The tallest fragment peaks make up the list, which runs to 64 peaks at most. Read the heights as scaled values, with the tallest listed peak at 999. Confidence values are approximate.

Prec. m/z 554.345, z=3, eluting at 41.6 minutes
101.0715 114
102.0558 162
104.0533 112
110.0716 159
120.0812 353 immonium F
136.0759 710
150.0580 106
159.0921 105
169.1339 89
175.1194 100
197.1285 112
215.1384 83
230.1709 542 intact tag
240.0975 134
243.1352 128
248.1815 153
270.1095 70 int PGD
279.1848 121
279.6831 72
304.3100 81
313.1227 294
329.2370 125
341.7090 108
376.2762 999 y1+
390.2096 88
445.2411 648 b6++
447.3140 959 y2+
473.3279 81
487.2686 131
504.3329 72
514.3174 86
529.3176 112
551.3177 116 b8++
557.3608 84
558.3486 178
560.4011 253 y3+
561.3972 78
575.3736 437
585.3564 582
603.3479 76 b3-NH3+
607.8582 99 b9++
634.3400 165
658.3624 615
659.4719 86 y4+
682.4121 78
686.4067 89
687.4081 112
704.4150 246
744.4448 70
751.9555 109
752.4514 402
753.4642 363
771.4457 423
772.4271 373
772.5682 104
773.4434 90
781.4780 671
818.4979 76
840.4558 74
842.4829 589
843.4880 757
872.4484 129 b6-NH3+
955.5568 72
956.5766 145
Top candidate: (tmt)-SFRPGDIVLAK(tmt) (confidence 99%)
Modifications: a TMT 6/10/11-plex tag on the N-terminus and a TMT 6/10/11-plex tag on K11
Share of listed intensity explained: 29%
Backbone bonds with an ion: 5 of 10
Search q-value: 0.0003
From protein: Exosome complex component CSL4 (Exosc1, A6JH93)
Protein's organism: Rattus norvegicus
Neutral mass: 1660.013 Da
Residues the ladder does not order: S1-D6

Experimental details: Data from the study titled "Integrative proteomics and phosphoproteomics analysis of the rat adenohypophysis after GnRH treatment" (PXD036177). The sample material stems from Rattus norvegicus. Sample conditions: material: adenohypophysis; multiplexed conditions: negative control and GnRH (gonadorelin) treated. Protein digestion was performed with trypsin. For these measurements the instrument was Q Exactive HF and fragmentation was done by HCD.